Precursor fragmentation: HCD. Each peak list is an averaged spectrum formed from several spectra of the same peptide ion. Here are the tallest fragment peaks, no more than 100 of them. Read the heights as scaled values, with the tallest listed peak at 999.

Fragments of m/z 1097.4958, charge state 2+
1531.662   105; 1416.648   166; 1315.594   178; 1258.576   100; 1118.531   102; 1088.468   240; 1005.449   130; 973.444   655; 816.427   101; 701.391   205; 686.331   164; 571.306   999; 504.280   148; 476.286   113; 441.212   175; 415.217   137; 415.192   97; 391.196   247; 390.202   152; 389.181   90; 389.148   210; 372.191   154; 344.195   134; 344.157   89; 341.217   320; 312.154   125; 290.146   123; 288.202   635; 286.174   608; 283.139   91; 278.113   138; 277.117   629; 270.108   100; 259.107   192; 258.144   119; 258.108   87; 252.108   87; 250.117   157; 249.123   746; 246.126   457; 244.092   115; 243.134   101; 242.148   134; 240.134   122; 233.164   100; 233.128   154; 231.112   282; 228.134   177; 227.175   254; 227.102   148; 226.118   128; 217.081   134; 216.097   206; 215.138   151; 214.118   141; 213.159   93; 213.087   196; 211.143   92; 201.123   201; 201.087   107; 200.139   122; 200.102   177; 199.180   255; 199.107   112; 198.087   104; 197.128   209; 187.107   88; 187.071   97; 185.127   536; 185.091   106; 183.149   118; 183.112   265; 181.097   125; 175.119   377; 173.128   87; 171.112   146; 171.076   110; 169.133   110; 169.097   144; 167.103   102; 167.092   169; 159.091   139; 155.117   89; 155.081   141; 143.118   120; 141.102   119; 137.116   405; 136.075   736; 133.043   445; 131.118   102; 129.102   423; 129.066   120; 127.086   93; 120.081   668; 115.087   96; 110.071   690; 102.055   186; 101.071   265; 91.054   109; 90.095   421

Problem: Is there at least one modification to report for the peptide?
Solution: Yes, the peptide has carbamidomethylation on C4 and a heavy SILAC label on R20.

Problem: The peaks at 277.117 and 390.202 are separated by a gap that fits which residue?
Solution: The step is 113.085; leucine or isoleucine (L/I) has residue mass 113.084 and matches it.

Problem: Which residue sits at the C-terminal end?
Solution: R, arginine.

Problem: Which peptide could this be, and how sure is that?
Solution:
1. EFIC[+57.0215]IDTGGIDGTEDGVETR[+10.0083] (prob. 0.99)

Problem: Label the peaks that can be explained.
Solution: 185.127: y1; 286.174: y2; 415.217: y3; 571.306: y5; 686.331: y6; 973.444: y9; 1088.468: y10; 1258.576: y12; 1315.594: y13; 1416.648: y14; 1531.662: y15; 277.117: b2; 390.202: b3; 259.107: b2-18; 372.191: b3-18; 102.055: a1; 249.123: a2; 198.087: internal TGG-18; 216.097: internal TGG; 228.134: internal GGI; 389.148: internal C[+57.0215]ID; 120.081: imm. F; 133.043: imm. C(cam)

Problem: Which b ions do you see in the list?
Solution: b2 and b3.